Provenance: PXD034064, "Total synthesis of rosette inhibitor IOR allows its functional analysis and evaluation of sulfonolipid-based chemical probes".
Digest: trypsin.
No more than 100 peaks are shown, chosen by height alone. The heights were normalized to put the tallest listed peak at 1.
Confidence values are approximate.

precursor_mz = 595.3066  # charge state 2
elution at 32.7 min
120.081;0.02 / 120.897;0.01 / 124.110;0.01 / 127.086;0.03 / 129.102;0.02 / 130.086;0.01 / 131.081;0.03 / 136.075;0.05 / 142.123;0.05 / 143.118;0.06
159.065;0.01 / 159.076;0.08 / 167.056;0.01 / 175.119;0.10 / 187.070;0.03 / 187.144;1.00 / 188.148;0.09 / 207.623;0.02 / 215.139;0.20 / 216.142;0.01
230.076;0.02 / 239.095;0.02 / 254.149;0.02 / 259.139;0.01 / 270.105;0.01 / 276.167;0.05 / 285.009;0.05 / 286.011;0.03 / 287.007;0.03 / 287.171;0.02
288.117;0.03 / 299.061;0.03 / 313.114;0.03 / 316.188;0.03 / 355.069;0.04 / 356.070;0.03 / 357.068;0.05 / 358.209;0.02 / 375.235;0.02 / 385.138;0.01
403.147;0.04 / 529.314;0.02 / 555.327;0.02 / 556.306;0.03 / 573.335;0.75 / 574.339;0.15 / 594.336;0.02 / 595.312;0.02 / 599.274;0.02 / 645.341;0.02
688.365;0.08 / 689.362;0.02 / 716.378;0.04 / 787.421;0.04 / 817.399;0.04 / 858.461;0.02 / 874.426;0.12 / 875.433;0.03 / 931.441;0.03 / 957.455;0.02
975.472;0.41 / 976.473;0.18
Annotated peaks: 175.119 y1 +R, 276.167 y2 +T, 375.235 y3 +V, 573.335 y5 +PT, 287.171 y5++, 688.365 y6 +D, 817.399 y7 +E, 874.426 y8 +G, 975.472 y9 +T, 215.139 b2 +TI, 316.188 b3 +T, 259.139 y2-NH3, 358.209 y3-NH3, 555.327 y5-H2O, 556.306 y5-NH3, 957.455 y9-H2O, 187.144 a2, 131.081 internal-TG-CO, 159.076 internal-TG, 187.070 internal-GE, 288.117 internal-TGE, 403.147 internal-TGED, 188.148 a2 isotope, 216.142 b2 isotope, 574.339 y5 isotope, 689.362 y6 isotope, 875.433 y8 isotope, 976.473 y9 isotope
ID: TITGEDPTVTR [99%]
PTMs: none | Elemental formula: C49H84N14O20 | Bonds covered: 8 of 10 | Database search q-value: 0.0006 | Protein: ubiquitinyl hydrolase 1 (PTSG_07883, F2UGL5) | Residues: 578-588 | Species: Salpingoeca rosetta | Neutral mass: 1188.599 Da | Order taken from the database: T1-I2, P7-T8